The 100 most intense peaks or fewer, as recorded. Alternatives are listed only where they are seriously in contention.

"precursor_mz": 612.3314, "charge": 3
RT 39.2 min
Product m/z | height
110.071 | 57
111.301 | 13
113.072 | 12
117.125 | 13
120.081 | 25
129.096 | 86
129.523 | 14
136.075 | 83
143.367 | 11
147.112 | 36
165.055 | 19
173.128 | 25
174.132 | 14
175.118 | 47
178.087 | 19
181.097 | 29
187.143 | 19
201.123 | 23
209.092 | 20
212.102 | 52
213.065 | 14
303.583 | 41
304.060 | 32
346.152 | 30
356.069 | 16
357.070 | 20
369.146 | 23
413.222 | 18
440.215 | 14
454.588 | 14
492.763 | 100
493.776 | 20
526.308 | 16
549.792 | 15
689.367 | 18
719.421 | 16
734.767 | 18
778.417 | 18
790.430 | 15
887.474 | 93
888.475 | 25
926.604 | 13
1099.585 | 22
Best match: NPDLLIAGGPPTYLTHR (99%)
Modifications: none
Formula: C83H131N23O24
Error: -0.7 ppm
Backbone bonds with an ion: 10 of 16
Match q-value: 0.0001
From protein: UPF0282 protein PF0593 (PF0593, Q8U378)
Residues: 201-217
Organism: Pyrococcus furiosus
Precursor neutral mass: 1833.972 Da
Fragment assignments:
110.071  imm. H
136.075  imm. Y
175.118  y(1)
212.102  b(2)
413.222  y(3)
440.215  b(4)
492.763  y(8) 2+
526.308  y(4)
549.792  y(10) 2+
689.367  y(5)
719.421  b(7)-H2O
790.430  y(6)
887.474  y(7)
888.475  y(7) iso1

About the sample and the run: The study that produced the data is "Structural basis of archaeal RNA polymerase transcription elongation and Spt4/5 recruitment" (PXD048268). Material from Pyrococcus furiosus was analysed. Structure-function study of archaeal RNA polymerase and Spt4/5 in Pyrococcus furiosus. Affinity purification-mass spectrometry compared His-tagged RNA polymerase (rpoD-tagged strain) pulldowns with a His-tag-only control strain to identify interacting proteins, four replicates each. Conditions of this sample: material: His-tag affinity eluate from cell lysate; genotype: His-tagged rpoD (RNA polymerase subunit D); treatment: pulldown bait: His-tagged RNA polymerase; time: 12 hours growth; medium: half-strength SME with yeast extract, peptone, pyruvate; setting: 95 °C, anaerobic. Proteolysis was carried out with trypsin. Data were collected on Q Exactive HF.